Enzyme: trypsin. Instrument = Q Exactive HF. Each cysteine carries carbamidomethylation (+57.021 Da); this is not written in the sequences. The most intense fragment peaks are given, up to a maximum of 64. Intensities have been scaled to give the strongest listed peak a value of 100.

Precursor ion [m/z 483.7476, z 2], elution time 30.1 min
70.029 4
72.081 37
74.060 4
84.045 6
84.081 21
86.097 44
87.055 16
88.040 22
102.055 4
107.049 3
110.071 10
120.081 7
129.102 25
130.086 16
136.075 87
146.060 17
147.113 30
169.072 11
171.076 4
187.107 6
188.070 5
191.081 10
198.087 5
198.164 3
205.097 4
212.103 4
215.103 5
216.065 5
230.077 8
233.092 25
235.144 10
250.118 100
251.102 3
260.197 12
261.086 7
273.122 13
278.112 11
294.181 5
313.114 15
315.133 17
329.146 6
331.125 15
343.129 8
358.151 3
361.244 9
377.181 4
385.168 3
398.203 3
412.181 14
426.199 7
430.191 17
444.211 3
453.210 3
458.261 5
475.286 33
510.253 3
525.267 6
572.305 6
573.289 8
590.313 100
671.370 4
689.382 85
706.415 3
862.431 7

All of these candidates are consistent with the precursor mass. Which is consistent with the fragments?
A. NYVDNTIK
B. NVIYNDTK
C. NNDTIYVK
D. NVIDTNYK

Answer: A (NYVDNTIK). Looking at matched b and y ions, we get 8 for A, 1 for B, 1 for C and 2 for D.

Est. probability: 99%
Annotated peaks:
| m/z | ion |
|---|---|
| 72.081 | immonium V |
| 74.060 | immonium T |
| 84.081 | immonium K-NH3 |
| 86.097 | immonium L/I |
| 87.055 | a1 |
| 88.040 | immonium D |
| 129.102 | y1-H2O |
| 130.086 | y1-NH3 |
| 136.075 | immonium Y |
| 147.113 | y1 |
| 187.107 | int(VD-CO) |
| 215.103 | int(VD) |
| 230.077 | int(DN) |
| 250.118 | a2 |
| 260.197 | y2 |
| 261.086 | b2-NH3 |
| 278.112 | b2 |
| 313.114 | int(DNT-H2O) |
| 329.146 | int(VDN) |
| 331.125 | int(DNT) |
| 361.244 | y3 |
| 377.181 | b3 |
| 430.191 | int(VDNT) |
| 444.211 | int(DNTI) |
| 458.261 | y4-NH3 |
| 475.286 | y4 |
| 572.305 | y5-H2O |
| 573.289 | y5-NH3 |
| 590.313 | y5 |
| 671.370 | y6-H2O |
| 689.382 | y6 |